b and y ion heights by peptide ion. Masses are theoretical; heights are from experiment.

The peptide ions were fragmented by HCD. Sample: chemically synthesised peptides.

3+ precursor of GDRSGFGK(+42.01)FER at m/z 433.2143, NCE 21
451.230;100.00 y3, 678.357;32.01 y5, 620.279;24.00 b6, 424.206;23.00 b8++, 339.682;21.00 y5++, 304.162;18.99 y2, 311.171;15.00 y4++, 621.336;14.00 y4, 677.300;12.00 b7, 226.119;11.00 y3++
847.406;10.00 b8, 473.210;9.00 b5, 175.119;8.00 y1, 413.216;5.00 y6++, 310.643;4.00 b6++, 563.294;4.00 y9++, 416.189;3.00 b4, 497.741;3.00 b9++, 329.157;2.00 b3, 339.154;2.00 b7++
620.807;2.00 y10++, 562.262;1.00 b10++

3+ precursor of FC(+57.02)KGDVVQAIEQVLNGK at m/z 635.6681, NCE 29
787.431;100.00 y7, 900.515;50.00 y8, 971.552;50.00 y9, 707.318;42.99 b6, 318.177;41.99 y3, 658.388;40.99 y6, 503.245;39.99 b9++, 1005.482;38.99 b9, 806.387;37.01 b7, 467.726;36.01 b8++
431.261;32.01 y4, 530.330;24.00 y5, 1099.611;16.00 y10, 204.134;14.00 y2, 934.445;10.00 b8, 403.697;9.00 b7++, 308.106;8.00 b2, 608.250;8.00 b5, 624.308;7.00 b11++, 1118.566;7.00 b10
559.787;6.00 b10++, 354.163;5.00 b6++, 450.761;5.00 y8++, 550.309;5.00 y10++, 688.337;5.00 b12++, 147.113;4.00 y1, 799.449;3.00 y15++, 1247.609;3.00 b11

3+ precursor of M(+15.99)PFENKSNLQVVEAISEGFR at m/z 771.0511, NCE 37
908.447;100.00 y8, 1007.516;99.02 y9, 779.405;77.00 y7, 595.283;60.99 y5, 1106.584;54.98 y10, 379.209;39.99 y3, 708.367;38.99 y6, 175.119;33.01 y1, 245.095;17.00 b2, 1234.643;16.00 y11
508.251;13.00 y4, 392.164;12.00 b3, 603.285;9.00 b10++, 539.255;8.00 b9++, 635.249;7.00 b5, 521.206;5.00 b4, 1077.503;5.00 b9, 763.344;4.00 b6, 838.952;4.00 y15++, 850.376;4.00 b7
995.483;4.00 b18++, 322.187;3.00 y2, 1461.770;3.00 y13, 1548.802;3.00 y14

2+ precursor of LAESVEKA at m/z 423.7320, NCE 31
733.373;100.00 y7, 185.128;98.00 b2, 218.150;91.02 y2, 662.336;83.01 y6, 533.293;60.99 y5, 347.193;58.98 y3, 446.261;17.00 y4, 314.171;7.00 b3

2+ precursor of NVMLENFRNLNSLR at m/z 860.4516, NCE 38
214.119;100.00 b2, 175.119;81.05 y1, 345.159;42.11 b3, 567.312;25.27 y9++, 716.405;16.85 y6, 489.278;11.58 y4, 288.203;10.53 y2, 375.235;10.53 y3, 602.362;9.47 y5, 510.291;7.37 y8++
458.243;6.32 b4, 688.376;6.32 y11++, 1004.498;6.32 b8, 1432.700;5.26 b12, 1545.784;5.26 b13, 753.896;4.21 y12++, 1133.617;4.21 y9, 587.286;3.16 b5, 631.834;3.16 y10++, 803.430;3.16 y13++
1231.625;3.16 b10, 1345.668;3.16 b11

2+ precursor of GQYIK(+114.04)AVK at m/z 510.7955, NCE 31
835.504;100.00 y6, 186.087;66.02 b2, 559.356;60.01 y4, 672.440;45.00 y5, 147.113;22.00 y1, 317.218;17.00 y3, 349.151;17.00 b3, 246.181;8.00 y2, 418.255;7.00 y6++, 482.285;4.00 y7++
874.478;3.00 b7, 775.410;2.00 b6, 462.235;1.00 b4, 704.373;1.00 b5

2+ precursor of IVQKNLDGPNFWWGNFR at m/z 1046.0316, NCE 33
1280.596;100.00 y10, 1395.623;36.01 y11, 493.252;30.00 y4, 679.331;29.00 y5, 865.410;22.00 y6, 1223.574;21.00 y9, 583.356;18.99 b5, 1622.750;18.99 y13, 875.926;18.01 y14++, 1508.707;18.01 y12
341.218;17.00 b3, 811.467;15.00 b7, 213.160;13.00 b2, 175.119;9.00 y1, 696.440;9.00 b6, 1012.479;9.00 y7, 939.955;8.00 y15++, 322.187;5.00 y2, 436.230;4.00 y3, 469.313;4.00 b4
989.490;3.00 y16++, 1126.522;3.00 y8, 1750.845;2.00 y14, 1226.653;1.00 b11

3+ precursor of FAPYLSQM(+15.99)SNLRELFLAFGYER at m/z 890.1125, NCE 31
1039.012;100.00 y17++, 1095.554;94.53 y18++, 1177.086;47.27 y19++, 1225.612;38.18 y20++, 175.119;34.55 y1, 742.352;30.91 y6, 855.436;29.10 y7, 963.993;29.10 b16++, 219.113;27.27 b2, 671.315;25.46 y5
857.949;25.46 y14++, 995.496;23.63 y16++, 1002.504;20.00 y8, 524.246;18.18 y4, 931.467;18.18 y15++, 700.870;12.73 y11++, 316.166;10.91 b3, 1244.631;9.09 y10, 679.345;7.28 b6, 757.412;5.45 y12++

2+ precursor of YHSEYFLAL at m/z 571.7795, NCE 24
940.420;100.00 b7, 203.139;64.01 y2, 827.336;62.99 b6, 1011.457;52.98 b8, 470.714;36.01 b7++, 132.102;33.01 y1, 506.232;22.00 b8++, 414.172;8.00 b6++, 680.267;8.00 b5, 316.223;4.00 y3
517.204;3.00 b4, 301.130;2.00 b2, 463.292;1.00 y4

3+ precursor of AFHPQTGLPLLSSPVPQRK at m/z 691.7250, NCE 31
724.446;100.00 y6, 852.436;89.01 b8, 898.510;68.99 y8, 528.325;60.01 y4, 1062.573;50.98 b10, 475.248;50.00 b9++, 811.478;37.99 y7, 356.172;31.01 b3, 859.502;27.00 y16++, 1011.595;18.99 y9
362.727;18.01 y6++, 147.113;15.00 y1, 1221.731;15.00 y11, 406.243;14.00 y7++, 426.722;13.00 b8++, 531.790;12.00 b10++, 611.369;12.00 y11++, 739.352;12.00 b7, 449.759;11.00 y8++, 506.301;9.00 y9++
588.332;9.00 b11++, 264.666;7.00 y4++, 627.394;6.00 y5, 631.848;5.00 b12++, 682.331;5.00 b6, 1175.657;5.00 b11, 1262.689;4.00 b12, 1349.721;4.00 b13, 219.113;3.00 b2, 303.214;3.00 y2
746.946;3.00 y14++, 1124.679;3.00 y10, 370.180;2.00 b7++, 1492.885;2.00 y14

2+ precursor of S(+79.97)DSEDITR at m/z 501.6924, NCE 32
504.278;100.00 y4, 175.119;43.99 y1, 276.167;40.99 y2, 389.251;37.99 y3, 633.320;37.99 y5, 720.352;26.00 y6